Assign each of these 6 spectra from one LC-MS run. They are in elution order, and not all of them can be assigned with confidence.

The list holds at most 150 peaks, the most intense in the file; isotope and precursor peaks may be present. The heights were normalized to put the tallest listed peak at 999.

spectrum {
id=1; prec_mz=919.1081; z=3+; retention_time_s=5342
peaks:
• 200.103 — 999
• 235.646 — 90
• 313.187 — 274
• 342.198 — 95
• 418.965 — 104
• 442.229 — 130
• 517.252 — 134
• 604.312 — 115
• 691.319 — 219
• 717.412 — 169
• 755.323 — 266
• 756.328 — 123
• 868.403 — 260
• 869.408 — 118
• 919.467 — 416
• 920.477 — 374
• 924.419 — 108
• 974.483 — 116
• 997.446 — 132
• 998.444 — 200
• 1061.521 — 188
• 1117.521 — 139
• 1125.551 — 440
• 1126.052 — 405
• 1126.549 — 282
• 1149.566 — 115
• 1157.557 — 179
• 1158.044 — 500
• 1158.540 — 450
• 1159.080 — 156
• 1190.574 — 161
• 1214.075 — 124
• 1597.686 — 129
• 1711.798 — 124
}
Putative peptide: AQLEPLQQHLQESQQEISSM[Oxidation]QMR
Estimated confidence: low, 50%
Also possible: AQLEPLQQHLQESQQEISSMQM[Oxidation]R (low, 40%)
Localization is not certain.
Taxon: Mus musculus
Explained peaks for the first candidate:
b2: 200.103
b3: 313.187
b4: 442.229
y6-CH4SO: 691.319
y6: 755.323
y6 13C: 756.328
y7: 868.403
y7 13C: 869.408
y15++: 924.419
y8: 997.446
y19-CH4SO++: 1125.551
y19-CH4SO++ 13C: 1126.052
y19-CH4SO++ 13C2: 1126.549
y19++: 1157.557
y13: 1597.686

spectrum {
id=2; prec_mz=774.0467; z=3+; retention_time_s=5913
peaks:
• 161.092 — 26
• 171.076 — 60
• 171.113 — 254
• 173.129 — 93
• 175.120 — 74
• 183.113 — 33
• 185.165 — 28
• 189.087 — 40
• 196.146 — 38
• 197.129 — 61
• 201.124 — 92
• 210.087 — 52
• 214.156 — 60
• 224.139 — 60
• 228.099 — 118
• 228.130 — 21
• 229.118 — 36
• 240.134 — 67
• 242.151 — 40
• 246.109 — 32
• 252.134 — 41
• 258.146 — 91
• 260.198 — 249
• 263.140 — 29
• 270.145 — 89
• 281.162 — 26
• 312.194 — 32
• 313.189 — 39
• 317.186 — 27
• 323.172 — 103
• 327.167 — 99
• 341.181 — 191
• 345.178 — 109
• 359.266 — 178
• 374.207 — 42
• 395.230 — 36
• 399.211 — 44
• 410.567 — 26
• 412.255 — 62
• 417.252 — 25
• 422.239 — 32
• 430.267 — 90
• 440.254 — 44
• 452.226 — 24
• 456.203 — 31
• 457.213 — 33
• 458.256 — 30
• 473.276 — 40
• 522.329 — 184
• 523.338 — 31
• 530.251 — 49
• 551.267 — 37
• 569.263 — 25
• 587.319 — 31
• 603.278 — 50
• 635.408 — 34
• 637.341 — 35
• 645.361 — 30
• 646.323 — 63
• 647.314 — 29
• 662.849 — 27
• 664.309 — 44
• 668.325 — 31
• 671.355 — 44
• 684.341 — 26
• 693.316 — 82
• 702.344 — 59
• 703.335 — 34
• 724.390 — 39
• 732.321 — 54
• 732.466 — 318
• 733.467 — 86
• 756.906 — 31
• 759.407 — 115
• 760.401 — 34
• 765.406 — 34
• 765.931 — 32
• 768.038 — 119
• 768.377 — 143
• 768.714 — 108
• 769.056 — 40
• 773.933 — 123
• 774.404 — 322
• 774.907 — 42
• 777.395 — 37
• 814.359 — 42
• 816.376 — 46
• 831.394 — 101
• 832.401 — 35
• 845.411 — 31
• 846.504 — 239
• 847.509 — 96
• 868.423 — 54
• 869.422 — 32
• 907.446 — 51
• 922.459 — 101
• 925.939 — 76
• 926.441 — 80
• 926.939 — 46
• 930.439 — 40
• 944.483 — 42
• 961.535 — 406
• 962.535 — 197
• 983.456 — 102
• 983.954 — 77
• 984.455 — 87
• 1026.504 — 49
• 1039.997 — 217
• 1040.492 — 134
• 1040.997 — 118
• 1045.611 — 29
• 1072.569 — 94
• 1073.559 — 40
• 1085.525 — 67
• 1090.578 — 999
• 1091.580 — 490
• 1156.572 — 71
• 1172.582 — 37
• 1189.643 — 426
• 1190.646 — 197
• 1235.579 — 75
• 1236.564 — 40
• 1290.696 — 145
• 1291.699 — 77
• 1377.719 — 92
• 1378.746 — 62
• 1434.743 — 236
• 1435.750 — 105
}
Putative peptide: QLLDDEERITAETLYMSHR
Estimated confidence: high, 90%
Bond coverage: 9 of 18
Taxon: Mus musculus
Explained peaks:
y1: 175.120
a2: 214.156
b2-H2O: 224.139
b2: 242.151
y3: 399.211
y4: 530.251
y5: 693.316
precursor-H2O+++: 768.038
precursor-H2O+++ 13C: 768.377
precursor-H2O+++ 13C2: 768.714
y14++: 868.423
y7: 907.446
y15++: 925.939
y15++ 13C: 926.441
y15++ 13C2: 926.939
y16++: 983.456
y16++ 13C: 983.954
y16++ 13C2: 984.455
y17++: 1039.997
y17++ 13C: 1040.492
y17++ 13C2: 1040.997
Probably co-isolated: IGSTVEDNPLYVLK (2+), giving b2 171.113, b3 258.146, y2 260.198, y3 359.266, y4 522.329, y6 732.466, b8 816.376, y8 961.535, y9 1090.578, y10 1189.643, y11 1290.696, y13 1434.743

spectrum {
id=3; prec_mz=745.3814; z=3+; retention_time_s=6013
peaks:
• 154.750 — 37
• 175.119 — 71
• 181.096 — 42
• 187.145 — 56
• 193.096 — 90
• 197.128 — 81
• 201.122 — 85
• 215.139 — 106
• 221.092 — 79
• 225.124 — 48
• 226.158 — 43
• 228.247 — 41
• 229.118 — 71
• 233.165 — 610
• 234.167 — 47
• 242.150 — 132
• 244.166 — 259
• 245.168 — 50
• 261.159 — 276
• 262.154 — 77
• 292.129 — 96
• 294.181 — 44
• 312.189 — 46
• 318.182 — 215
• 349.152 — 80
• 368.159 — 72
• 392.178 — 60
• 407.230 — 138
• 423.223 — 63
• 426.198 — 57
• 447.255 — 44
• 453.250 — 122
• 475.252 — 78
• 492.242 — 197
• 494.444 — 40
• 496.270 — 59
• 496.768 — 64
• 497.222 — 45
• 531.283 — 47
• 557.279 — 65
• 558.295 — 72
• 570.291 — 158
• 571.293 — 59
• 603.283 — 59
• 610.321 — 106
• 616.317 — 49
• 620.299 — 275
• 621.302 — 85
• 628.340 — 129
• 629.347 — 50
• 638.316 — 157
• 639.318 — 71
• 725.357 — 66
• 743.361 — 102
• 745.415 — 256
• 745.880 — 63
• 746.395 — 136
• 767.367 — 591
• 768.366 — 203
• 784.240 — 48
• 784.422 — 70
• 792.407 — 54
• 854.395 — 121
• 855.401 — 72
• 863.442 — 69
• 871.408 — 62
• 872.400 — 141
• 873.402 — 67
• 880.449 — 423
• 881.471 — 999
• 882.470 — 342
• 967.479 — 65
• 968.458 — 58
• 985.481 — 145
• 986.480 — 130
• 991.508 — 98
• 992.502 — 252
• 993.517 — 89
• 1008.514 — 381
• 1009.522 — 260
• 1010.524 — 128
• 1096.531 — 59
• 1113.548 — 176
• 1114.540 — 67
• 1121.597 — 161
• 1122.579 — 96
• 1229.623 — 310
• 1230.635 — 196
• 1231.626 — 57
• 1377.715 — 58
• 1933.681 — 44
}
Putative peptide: ELGEKADELQLQLFQTESR
Estimated confidence: very high, 99%
Bond coverage: 12 of 18
Taxon: Mus musculus
Explained peaks:
y1: 175.119
a2: 215.139
b2-H2O: 225.124
y2: 262.154
y4: 492.242
b10++: 557.279
y5-NH3: 603.283
b6-H2O: 610.321
y10-H2O++: 616.317
y5: 620.299
y5 13C: 621.302
b6: 628.340
b6 13C: 629.347
b7-H2O: 725.357
b7: 743.361
y6: 767.367
y6 13C: 768.366
b8-H2O: 854.395
b8-H2O 13C: 855.401
y7-NH3: 863.442
b8: 872.400
b8 13C: 873.402
y7: 880.449
b9-H2O: 967.479
b9-NH3: 968.458
b9: 985.481
b9 13C: 986.480
y8: 1008.514
y8 13C: 1009.522
y8 13C2: 1010.524
b10-NH3: 1096.531
b10: 1113.548
y9: 1121.597
Probably co-isolated: LFGYQPTIYYPK (2+), giving y2 244.166, b2 261.159, b3 318.182, y3 407.230, y4 570.291, y6 784.422, y10 1229.623

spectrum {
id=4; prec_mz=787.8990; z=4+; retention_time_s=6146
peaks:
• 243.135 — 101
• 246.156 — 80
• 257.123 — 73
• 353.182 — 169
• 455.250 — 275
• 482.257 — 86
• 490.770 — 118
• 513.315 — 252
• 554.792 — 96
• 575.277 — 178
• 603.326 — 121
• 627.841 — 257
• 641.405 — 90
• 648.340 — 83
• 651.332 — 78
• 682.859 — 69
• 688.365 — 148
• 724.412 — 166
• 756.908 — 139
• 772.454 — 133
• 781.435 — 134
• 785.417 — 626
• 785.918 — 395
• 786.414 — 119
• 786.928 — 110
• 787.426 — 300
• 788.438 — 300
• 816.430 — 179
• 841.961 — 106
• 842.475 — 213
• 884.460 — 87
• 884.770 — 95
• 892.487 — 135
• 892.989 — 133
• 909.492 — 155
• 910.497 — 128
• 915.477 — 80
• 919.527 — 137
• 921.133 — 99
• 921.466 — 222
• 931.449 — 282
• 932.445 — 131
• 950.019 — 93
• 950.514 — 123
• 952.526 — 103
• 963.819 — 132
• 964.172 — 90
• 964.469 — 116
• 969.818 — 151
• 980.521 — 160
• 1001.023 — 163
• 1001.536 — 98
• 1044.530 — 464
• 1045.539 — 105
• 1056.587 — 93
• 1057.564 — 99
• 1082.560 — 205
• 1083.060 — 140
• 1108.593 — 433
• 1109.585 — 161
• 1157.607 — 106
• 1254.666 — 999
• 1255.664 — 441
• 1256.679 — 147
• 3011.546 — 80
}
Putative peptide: EIQQTEEKYTDTLGSIQQHFMKPLQR
Estimated confidence: high, 90%
Bond coverage: 12 of 25
Taxon: Mus musculus
Explained peaks:
b2: 243.135
b3-H2O: 353.182
y4: 513.315
b9++: 575.277
y5: 641.405
y10-NH3++: 648.340
y12++: 756.908
y6: 772.454
y13++: 785.417
y13++ 13C: 785.918
y13++ 13C2: 786.414
y14++: 841.961
y15++: 892.487
y15++ 13C: 892.989
y7: 919.527
y16++: 950.019
y16++ 13C: 950.514
y8: 1056.587
Probably co-isolated: VGRPSNIGQAQPIIDQLAEEAR (3+), giving y2 246.156, y6 688.365, b7 724.412, b8 781.435, b9 909.492, y8 931.449, y9 1044.530, b11 1108.593, y11 1254.666

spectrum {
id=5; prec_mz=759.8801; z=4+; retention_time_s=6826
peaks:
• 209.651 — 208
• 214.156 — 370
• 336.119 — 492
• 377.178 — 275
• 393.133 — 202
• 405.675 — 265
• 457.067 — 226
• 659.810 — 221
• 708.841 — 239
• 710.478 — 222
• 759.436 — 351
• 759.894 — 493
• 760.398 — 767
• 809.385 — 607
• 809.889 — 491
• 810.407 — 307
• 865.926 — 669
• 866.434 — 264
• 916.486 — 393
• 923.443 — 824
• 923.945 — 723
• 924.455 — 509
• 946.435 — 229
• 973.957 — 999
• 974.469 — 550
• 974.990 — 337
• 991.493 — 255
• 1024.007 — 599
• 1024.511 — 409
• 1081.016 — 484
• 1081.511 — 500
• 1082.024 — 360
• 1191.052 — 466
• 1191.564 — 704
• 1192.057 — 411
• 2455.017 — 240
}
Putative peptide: QLTSLIGYDVTDISNVHDDELEFTRR
Estimated confidence: high, 90%
Bond coverage: 8 of 25
Taxon: Mus musculus
Explained peaks:
a2: 214.156
GYD internal: 336.119
y11++: 708.841
y13++: 809.385
y13++ 13C: 809.889
y14++: 865.926
y14++ 13C: 866.434
y15++: 923.443
y15++ 13C: 923.945
y16++: 973.957
b9: 991.493
y18++: 1081.016
y18++ 13C: 1081.511
y20++: 1191.052
y20++ 13C: 1191.564
y20++ 13C2: 1192.057

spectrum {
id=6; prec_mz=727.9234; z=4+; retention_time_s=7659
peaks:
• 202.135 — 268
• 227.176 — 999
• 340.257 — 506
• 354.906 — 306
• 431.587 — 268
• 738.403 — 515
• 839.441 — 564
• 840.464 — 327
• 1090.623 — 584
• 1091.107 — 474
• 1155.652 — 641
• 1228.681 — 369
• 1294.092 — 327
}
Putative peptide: ILLIFEGTNEILRLFIALTGLQHAGR
Estimated confidence: low, 60%
Explained peaks:
b2: 227.176
b3: 340.257
y7: 738.403
y20++: 1090.623
y22++: 1228.681

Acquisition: This sample is of Mus musculus origin. Digestion of the proteins employed trypsin. Which instrument and fragmentation? Orbitrap Exploris 480 and HCD.